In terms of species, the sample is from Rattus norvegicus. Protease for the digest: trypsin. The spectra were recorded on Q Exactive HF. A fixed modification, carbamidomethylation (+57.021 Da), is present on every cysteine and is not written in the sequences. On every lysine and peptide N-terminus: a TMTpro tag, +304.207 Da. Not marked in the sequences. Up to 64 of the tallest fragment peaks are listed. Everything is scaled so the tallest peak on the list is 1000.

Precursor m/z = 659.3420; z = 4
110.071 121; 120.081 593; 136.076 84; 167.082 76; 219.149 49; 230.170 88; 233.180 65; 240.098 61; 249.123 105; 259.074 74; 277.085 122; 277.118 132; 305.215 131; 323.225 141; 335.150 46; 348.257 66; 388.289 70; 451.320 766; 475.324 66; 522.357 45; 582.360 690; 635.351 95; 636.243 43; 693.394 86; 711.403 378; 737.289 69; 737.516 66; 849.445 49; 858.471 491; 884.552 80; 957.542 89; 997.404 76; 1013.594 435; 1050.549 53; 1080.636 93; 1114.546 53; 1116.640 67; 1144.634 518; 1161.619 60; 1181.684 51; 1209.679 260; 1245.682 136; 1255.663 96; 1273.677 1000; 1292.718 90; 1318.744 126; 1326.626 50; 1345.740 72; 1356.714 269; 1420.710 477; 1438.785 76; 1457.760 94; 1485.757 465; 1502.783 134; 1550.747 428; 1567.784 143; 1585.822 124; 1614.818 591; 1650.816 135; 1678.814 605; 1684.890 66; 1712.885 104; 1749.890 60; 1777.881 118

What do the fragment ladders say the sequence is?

The precursor, m/z 659.3420 with charge state 4+, has neutral mass 2633.339 Da.

y-ion series, C-terminus onward, starting at 19.018 (water plus a proton):
y1 451.320: +432.302 = K(+304.21)
y2 582.360: +131.040 = M
y3 711.403: +129.043 = E
y4 858.471: +147.068 = F
y5 957.542: +99.071 = V
The gap from the last y ion to the whole peptide (MH+) is 1676.80, which corresponds to an unread stretch

From a start of one proton (1.007), the b ions read from the N-terminal end:
b1 737.516: +736.509 = K(+304.21) with the terminal +304.21
b2 884.552: +147.036 = M(+15.99)
b3 1013.594: +129.042 = E
b4 1144.634: +131.040 = M
b5 1273.677: +129.043 = E
b6 1420.710: +147.033 = M(+15.99)

From b 1420.710, y 957.542 and the neutral mass: 257.10 = maybe A + W, or C(+57.02) + P, or E + Q; order not shown

These steps get as far as KM[Oxidation]EMEM[Oxidation](257.10 Da)VFEMK, leaving the gaps open.

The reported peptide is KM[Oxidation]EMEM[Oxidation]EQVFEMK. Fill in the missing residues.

257.10 Da is EQ, whose residues add up to 257.101.
Whole peptide: calculated 2633.339 Da, measured 2633.339.

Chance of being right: 0.98
Peak identities:
451.320  y1
582.360  y2
711.403  y3
858.471  y4
957.542  y5
737.516  b1
884.552  b2
1013.594  b3
1144.634  b4
1273.677  b5
1420.710  b6
693.394  y3-H2O
1080.636  b4-CH4SO
1209.679  b5-CH4SO
1255.663  b5-H2O
1356.714  b6-CH4SO
1485.757  b7-CH4SO
1712.885  b9-CH4SO
1116.640  a4
1245.682  a5
249.123  internal FE-CO
259.074  internal M[Oxidation]E-H2O
277.085  internal M[Oxidation]E
277.118  internal FE
120.081  Imm-F
305.215  tag ion